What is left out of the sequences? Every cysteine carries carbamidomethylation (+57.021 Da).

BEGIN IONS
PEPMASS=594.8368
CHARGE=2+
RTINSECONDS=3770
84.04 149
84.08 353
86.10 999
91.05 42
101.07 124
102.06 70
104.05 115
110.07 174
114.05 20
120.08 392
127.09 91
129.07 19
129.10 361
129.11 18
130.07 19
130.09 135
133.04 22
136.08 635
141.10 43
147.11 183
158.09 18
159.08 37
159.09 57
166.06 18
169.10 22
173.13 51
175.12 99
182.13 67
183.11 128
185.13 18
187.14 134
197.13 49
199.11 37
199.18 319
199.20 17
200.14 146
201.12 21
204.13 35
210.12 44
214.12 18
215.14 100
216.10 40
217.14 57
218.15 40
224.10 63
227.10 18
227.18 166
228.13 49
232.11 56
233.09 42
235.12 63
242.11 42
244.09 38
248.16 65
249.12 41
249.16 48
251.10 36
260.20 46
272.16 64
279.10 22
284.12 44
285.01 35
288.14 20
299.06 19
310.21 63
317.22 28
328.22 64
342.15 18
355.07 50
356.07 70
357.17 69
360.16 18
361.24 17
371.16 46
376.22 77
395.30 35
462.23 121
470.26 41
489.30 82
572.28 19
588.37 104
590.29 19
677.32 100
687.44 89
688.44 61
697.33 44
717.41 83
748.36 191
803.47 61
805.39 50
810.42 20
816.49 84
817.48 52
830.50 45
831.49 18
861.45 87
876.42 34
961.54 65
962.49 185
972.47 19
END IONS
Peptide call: LLTLASQWEK
Probability: 99%
Formula: C55H89N13O16
Calculated mass: 1187.6550 Da
Precursor mass error: +3.4 ppm
Annotation:
| m/z | ion |
|---|---|
| 84.04 | imm. E-H2O |
| 84.08 | imm. K-NH3 |
| 86.10 | imm. L/I |
| 101.07 | imm. Q |
| 102.06 | imm. E |
| 129.10 | y1-H2O |
| 130.09 | y1-NH3 |
| 147.11 | y1 |
| 159.09 | imm. W |
| 199.18 | a2 |
| 227.18 | b2 |
| 272.16 | internal LAS |
| 310.21 | b3-H2O |
| 328.22 | b3 |
| 462.23 | y3 |
| 572.28 | y4-H2O |
| 590.29 | y4 |
| 677.32 | y5 |
| 748.36 | y6 |
| 861.45 | y7 |
| 962.49 | y8 |

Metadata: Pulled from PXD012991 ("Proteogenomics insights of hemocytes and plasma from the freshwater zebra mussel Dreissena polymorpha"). Sample organism: Dreissena polymorpha. Peptides were generated by digestion with trypsin. Which instrument? Q Exactive.